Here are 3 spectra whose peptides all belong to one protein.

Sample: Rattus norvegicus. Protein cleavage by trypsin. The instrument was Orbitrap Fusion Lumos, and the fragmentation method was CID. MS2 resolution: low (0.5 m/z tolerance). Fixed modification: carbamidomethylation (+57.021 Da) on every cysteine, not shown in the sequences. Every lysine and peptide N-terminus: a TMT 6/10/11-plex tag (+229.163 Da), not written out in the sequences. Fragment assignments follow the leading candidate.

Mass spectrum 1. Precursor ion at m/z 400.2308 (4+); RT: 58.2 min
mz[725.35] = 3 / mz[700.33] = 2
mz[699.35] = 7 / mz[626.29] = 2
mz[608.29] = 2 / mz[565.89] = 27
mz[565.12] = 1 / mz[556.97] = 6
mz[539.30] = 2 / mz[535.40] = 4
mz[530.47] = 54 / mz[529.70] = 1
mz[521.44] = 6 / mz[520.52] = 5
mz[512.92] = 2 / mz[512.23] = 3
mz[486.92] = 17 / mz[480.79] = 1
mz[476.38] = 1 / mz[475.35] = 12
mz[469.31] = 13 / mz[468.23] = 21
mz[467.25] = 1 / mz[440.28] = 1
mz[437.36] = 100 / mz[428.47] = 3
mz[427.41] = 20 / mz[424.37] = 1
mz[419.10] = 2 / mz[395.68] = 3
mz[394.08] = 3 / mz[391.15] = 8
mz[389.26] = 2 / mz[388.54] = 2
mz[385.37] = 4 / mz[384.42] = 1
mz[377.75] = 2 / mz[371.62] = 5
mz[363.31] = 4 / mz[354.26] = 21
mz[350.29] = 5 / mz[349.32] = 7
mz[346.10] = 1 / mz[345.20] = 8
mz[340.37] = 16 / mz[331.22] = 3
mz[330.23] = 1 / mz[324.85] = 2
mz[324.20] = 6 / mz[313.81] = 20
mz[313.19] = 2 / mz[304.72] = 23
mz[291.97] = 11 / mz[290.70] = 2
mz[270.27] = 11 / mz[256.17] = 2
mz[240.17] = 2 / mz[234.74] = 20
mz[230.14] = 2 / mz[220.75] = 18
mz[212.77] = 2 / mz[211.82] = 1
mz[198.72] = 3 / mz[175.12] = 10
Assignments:
175.12: y1
234.74: b2^2
270.27: b3^2
291.97: y5^3
313.81: b4^2
331.22: b1
354.26: b5-18^2 or y7^3
363.31: b5^2
437.36: y5^2
468.23: b2
475.35: b9^3
486.92: y6^2
530.47: y7^2
565.89: y8^2
608.29: b4-18
626.29: b4
725.35: b5
Rank 1: THASVPEKDR
Certainty: confident, 99%

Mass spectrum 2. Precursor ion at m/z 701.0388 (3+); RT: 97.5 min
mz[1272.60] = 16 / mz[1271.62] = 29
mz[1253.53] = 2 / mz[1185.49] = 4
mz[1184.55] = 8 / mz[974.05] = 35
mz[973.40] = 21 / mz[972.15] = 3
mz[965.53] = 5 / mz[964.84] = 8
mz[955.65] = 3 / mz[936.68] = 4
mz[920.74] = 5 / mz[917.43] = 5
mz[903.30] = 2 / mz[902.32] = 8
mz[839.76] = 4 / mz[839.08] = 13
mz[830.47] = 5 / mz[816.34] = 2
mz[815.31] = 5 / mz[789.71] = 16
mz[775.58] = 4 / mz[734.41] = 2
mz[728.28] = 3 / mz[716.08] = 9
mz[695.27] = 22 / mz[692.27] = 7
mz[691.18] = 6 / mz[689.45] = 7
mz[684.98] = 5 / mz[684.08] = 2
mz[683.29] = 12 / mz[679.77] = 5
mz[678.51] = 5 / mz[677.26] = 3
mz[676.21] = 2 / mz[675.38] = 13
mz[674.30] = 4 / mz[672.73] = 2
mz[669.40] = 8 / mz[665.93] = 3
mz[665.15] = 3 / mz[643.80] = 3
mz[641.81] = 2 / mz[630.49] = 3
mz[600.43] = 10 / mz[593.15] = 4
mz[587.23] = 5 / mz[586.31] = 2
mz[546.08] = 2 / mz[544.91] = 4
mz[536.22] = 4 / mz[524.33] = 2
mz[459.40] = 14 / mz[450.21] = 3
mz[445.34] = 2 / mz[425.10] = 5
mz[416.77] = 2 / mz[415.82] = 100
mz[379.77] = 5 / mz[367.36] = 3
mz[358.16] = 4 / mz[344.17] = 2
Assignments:
358.16: b2^2
415.82: b3^2
425.10: y3
459.40: b4^2
524.33: y4
600.43: b7^2
643.80: b8^2
695.27: p-18^3
716.08: b10^2
728.28: y6
789.71: b11^2
815.31: y7
816.34: y7 isotope
830.47: b3
839.08: b12^2
902.32: y8
903.30: y8 isotope
917.43: b4
1184.55: y11
1185.49: y11 isotope
1253.53: y12-18
1271.62: y12
1272.60: y12 isotope
Rank 1: KQDSPGQSSGFVYSR
Certainty: confident, 99%

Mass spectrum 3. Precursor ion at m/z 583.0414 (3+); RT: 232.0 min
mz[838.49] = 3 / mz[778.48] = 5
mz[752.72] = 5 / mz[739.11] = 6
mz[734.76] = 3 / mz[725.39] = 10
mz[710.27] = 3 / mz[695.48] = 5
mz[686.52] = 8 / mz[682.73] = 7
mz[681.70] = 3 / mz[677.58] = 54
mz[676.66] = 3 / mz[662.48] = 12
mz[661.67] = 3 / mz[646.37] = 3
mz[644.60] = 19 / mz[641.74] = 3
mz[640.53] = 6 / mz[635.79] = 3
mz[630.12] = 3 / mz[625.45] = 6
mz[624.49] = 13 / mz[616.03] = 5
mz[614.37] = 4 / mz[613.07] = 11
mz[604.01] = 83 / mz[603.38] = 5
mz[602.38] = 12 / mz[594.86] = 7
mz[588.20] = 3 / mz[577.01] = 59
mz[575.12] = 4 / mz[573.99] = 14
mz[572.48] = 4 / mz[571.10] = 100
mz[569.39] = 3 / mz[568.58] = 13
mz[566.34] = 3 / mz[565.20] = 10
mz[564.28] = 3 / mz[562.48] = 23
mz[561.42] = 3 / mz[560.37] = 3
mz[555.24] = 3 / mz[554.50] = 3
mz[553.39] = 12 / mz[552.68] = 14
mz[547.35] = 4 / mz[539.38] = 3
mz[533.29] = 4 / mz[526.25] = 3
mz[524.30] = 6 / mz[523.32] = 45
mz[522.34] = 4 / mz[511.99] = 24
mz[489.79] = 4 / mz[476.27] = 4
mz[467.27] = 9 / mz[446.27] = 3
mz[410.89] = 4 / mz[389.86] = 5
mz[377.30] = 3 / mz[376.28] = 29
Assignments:
376.28: y1
377.30: y1 isotope
467.27: b7-18^2
511.99: b8^2
523.32: y2
524.30: y2 isotope
553.39: b9-18^2
562.48: b9^2
577.01: p-18^3
604.01: y9^2
613.07: b10^2
624.49: y3
625.45: y3 isotope
677.58: b11-18^2
725.39: y4
838.49: b6
Rank 1: VVLPISLATTFK
Certainty: confident, 99%

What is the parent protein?
Cystathionine gamma-lyase (Cth, P18757).

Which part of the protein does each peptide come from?
VVLPISLATTFK (36-47), KQDSPGQSSGFVYSR (47-61), THASVPEKDR (354-363).

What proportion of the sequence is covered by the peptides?
In residues: 36 of 398, or 9%.